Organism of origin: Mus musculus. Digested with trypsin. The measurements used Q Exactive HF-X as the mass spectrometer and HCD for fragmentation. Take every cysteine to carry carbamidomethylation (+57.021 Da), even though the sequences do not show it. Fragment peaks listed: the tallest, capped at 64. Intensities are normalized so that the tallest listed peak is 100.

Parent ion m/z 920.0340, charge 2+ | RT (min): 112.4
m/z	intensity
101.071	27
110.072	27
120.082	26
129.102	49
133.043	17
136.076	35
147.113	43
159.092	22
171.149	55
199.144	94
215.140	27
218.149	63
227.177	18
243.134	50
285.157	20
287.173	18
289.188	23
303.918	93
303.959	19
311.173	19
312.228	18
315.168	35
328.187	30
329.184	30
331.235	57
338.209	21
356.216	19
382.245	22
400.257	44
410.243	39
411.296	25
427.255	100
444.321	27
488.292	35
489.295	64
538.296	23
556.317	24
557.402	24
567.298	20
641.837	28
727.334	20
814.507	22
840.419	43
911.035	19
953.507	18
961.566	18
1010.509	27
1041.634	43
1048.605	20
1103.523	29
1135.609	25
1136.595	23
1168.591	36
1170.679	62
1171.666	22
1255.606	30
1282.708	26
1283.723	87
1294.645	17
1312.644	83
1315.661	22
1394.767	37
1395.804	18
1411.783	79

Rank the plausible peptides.
1. LGTGVQLENLQELLLAK, 0.99

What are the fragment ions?
218.15 -> y2 | 1170.68 -> y10 | 331.24 -> y3 | 129.10 -> y1-H2O | 1041.63 -> y9 | 147.11 -> y1 | 410.24 -> b5-H2O | 315.17 -> internal-GTGV | 329.18 -> b4 | 101.07 -> Q immonium | 444.32 -> y4 | 1135.61 -> b11-H2O | 411.30 -> internal-LLLA | 557.40 -> y5 | 556.32 -> b6 | 1136.60 -> b11-NH3 | 538.30 -> b6-H2O | 814.51 -> y7 | 285.16 -> internal-GVQ | 911.04 -> precursor-H2O^2 | 311.17 -> b4-H2O